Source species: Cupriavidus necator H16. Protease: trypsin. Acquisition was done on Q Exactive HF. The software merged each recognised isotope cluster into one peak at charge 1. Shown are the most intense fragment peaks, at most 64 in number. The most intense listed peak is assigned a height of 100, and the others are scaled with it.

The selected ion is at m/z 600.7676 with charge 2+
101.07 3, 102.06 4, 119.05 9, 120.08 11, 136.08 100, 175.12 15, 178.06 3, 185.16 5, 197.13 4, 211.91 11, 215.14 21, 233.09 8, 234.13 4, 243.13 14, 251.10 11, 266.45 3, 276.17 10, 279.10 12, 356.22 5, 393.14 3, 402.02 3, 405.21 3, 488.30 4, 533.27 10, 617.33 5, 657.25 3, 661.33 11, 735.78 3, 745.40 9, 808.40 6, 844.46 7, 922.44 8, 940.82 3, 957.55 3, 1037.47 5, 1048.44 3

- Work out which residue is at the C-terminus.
  R, arginine.

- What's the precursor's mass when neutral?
  1199.521 Da, the result of (m/z minus 1.00728) times 2.

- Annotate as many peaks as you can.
  imm(Q) 101.07, imm(E) 102.06, imm(F) 120.08, imm(Y) 136.08, y1 175.12, a2 251.10, y2 276.17, b2 279.10, b3 393.14, y3 405.21, y4 533.27, y5 661.33, y6 808.40, y7 922.44, y8 1037.47

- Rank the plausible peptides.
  {"YDNFQQETR": "very high, 99%"}

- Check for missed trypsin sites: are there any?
  Missed sites: 0.